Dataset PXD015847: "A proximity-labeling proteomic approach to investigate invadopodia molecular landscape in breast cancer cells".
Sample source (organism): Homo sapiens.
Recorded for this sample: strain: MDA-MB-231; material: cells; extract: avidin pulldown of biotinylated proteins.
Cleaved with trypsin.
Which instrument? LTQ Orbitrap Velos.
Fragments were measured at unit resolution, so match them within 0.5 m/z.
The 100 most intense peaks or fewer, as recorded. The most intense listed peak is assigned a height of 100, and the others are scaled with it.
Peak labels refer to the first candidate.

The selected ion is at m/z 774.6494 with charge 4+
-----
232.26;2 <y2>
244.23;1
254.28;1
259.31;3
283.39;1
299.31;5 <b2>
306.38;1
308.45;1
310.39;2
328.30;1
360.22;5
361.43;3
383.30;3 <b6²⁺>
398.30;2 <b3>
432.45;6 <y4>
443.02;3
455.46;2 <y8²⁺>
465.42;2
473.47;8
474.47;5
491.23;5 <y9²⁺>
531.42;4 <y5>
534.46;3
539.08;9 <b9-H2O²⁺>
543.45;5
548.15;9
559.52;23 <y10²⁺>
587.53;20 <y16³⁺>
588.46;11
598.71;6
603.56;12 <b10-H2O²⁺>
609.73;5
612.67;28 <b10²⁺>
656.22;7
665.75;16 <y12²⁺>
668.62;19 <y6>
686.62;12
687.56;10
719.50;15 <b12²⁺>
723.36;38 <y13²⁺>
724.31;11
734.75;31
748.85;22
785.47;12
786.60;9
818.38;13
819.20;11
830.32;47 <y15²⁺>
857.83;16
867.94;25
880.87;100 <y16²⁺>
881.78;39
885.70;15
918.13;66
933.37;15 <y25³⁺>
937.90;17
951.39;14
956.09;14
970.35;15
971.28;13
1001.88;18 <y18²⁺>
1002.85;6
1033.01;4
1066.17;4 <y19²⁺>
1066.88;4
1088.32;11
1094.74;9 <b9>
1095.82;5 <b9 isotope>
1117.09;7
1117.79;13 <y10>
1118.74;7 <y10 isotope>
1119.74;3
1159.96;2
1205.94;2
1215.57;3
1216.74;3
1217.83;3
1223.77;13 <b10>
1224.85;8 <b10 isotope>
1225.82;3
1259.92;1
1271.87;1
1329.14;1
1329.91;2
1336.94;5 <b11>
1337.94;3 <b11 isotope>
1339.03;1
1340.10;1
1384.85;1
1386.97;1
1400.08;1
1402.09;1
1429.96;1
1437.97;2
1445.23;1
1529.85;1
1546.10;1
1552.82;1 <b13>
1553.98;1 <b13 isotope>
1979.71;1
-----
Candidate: (+57.02)-LQVEHTVTEEITDVDLVHAQIHVAEGR [0.70]
Observed mass: 3094.568 Da